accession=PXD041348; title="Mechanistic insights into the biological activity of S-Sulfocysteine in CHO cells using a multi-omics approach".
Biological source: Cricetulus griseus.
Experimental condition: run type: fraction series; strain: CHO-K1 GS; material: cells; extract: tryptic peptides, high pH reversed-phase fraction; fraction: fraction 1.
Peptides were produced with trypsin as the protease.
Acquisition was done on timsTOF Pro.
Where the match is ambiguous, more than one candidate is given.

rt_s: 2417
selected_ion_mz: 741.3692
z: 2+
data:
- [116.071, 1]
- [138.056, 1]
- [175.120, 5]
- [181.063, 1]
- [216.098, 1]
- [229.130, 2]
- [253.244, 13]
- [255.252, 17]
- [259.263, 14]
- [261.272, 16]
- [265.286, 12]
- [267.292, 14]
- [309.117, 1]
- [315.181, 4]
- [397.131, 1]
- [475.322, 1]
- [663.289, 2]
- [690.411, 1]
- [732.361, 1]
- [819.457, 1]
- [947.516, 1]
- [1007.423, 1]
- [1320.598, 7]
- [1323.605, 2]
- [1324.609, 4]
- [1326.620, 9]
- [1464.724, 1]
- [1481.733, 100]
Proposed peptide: [TMTpro]-GISQEQC[Carbamidomethyl]EAR (90%)
Mods: a TMTpro tag on the N-terminus and carbamidomethylation on C7
Chemical formula: C53[13C]7H101N17[15N]2O22S
Error: -1.8 ppm
Precursor neutral mass: 1480.724 Da
Explained peaks: precursor 1481.73; y1 175.12; y2-NH3 229.13; y5 663.29; y8 1007.42; b2 475.32; b5 819.46; b4 690.41; precursor-H2O++ 732.36; b6 947.52